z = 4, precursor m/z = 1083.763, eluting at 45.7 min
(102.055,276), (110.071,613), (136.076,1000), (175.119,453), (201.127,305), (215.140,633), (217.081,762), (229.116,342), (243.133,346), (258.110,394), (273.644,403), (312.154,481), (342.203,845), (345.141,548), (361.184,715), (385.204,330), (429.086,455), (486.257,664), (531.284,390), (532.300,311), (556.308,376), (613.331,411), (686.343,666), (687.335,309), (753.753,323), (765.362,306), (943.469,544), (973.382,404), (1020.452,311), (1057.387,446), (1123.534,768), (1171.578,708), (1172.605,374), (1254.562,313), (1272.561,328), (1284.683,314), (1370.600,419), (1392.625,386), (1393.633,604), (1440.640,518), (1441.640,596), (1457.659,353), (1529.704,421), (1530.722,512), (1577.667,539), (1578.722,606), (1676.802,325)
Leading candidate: LESEQVTGVLDLILSEM[+15.9949]ADAYAAGYVHADMSEYNVAVGER
How sure: probable
Modifications: oxidation on M17; Formula: C187H291N47O67S2; Monoisotopic mass: 4331.0250 Da; Bonds covered: 12 of 39; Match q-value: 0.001; Measured neutral mass: 4331.023 Da
Fragment annotation:
* 136.076 = Imm-Y
* 342.203 = int LDL
* 1123.534 = y10
* 217.081 = int ES
* 361.184 = y3
* 1171.578 = b11
* 686.343 = b6
* 215.140 = a2
* 110.071 = Imm-H
* 1441.640 = y13 13C
* 345.141 = int SEQ
* 943.469 = b9
* 1440.640 = y13
* 1530.722 = b29-H2O^2
* 312.154 = b3-H2O
* 175.119 = y1
* 613.331 = y6-NH3
* 258.110 = int EQ
* 531.284 = y5
* 243.133 = b2
* 229.116 = int LD
* 385.204 = int GVLD
* 1676.802 = y15
* 1284.683 = b12
* 1254.562 = y11
* 102.055 = Imm-E

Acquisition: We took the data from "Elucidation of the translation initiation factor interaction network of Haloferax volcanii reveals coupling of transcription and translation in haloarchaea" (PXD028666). The origin of the sample is Haloferax volcanii. The study maps the protein-protein interaction network of archaeal translation initiation factors and RNA polymerase subunits in Haloferax volcanii. N-terminally His6-tagged baits were overproduced in deletion or wild-type strains, affinity isolated under high salt, and co-isolated proteins identified by LC-MS/MS, with DHFR-overproducing and empty-vector strains as negative controls, in three biological replicates. The sample was digested using trypsin. Mass spectrometer: LTQ Orbitrap Velos. Fragmentation method: HCD.